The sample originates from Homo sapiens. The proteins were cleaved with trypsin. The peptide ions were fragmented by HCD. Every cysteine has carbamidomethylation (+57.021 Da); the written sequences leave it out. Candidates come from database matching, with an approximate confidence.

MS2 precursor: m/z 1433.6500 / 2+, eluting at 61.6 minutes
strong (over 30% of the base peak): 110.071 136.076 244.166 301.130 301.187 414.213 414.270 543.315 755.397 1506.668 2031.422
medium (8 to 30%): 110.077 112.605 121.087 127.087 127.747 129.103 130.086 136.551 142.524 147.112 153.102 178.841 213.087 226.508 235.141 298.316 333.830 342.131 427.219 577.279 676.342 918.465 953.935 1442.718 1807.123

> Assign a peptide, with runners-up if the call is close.
  LYHYVEWRPM[Oxidation]DEPESYPDEIGPK | 99%

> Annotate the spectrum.
755.397 -> y7; 110.071 -> immonium H; 301.187 -> y3; 414.213 -> b3; 301.130 -> int YH; 1506.668 -> b11; 136.076 -> immonium Y; 244.166 -> y2; 414.270 -> y4; 543.315 -> y5; 918.465 -> y8; 342.131 -> int DEP; 676.342 -> b5; 130.086 -> y1-NH3; 577.279 -> b4; 147.112 -> y1; 129.103 -> y1-H2O; 213.087 -> int PD